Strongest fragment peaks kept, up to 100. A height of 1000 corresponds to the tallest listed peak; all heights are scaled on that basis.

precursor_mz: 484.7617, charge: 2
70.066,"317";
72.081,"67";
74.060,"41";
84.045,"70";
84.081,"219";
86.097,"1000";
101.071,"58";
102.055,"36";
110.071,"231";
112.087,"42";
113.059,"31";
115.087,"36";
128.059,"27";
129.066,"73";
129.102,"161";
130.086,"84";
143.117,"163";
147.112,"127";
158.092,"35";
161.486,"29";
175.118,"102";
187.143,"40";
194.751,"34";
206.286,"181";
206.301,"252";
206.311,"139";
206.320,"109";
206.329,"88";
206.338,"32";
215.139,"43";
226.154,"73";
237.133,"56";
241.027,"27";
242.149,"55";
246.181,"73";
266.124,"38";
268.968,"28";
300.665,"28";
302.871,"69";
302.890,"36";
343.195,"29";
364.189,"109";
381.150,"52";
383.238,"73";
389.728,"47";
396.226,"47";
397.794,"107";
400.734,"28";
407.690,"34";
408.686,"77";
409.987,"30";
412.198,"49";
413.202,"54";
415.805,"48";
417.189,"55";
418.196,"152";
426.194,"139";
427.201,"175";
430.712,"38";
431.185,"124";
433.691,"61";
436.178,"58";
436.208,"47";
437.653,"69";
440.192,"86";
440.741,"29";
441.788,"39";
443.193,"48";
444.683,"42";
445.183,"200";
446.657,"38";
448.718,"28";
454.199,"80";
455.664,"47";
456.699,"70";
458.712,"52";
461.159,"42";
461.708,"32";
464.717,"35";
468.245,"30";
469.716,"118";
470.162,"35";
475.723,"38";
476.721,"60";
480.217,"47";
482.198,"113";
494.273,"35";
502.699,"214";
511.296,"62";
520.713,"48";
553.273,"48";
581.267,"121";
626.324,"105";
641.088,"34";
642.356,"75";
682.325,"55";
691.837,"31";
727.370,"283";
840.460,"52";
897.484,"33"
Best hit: AGLTDQHVK
Conf.: secure, 99%
Modified residues: none
Calculated monoisotopic mass: 967.5087 Da
Intensity explained: 38%
Bonds covered: 8 of 8
Residues whose order the peaks leave open: none
Marked peaks: y1 = 147.112; y2 = 246.181; y3 = 383.238; y4 = 511.296; y5 = 626.324; y6 = 727.370; y6²⁺ = 364.189; y7 = 840.460; y8 = 897.484; b2 = 129.066; b3 = 242.149; b4 = 343.195; y1-H2O = 129.102; y1-NH3 = 130.086; y4-NH3 = 494.273; a2 = 101.071; internal DQH = 381.150; internal DQHV = 480.217; internal TDQH = 482.198; immonium V = 72.081; immonium T = 74.060; immonium Q-NH3 = 84.045; immonium K-NH3 = 84.081; immonium L/I = 86.097; immonium H = 110.071

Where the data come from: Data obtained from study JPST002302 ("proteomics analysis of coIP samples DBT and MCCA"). Origin (species): Mus musculus. Co-immunoprecipitation proteomics from mouse hearts to examine interaction partners of BCKDH complex component DBT and of MCCA in wild type versus mitolnc-deficient mice. Specific antibody pull-downs are compared with IgG control pull-downs, with three biological replicates per group, each analysed as several runs. Sample details: treatment: anti-MCCA antibody pull-down. Proteins were proteolysed with trypsin. Instrument: Q Exactive, HCD.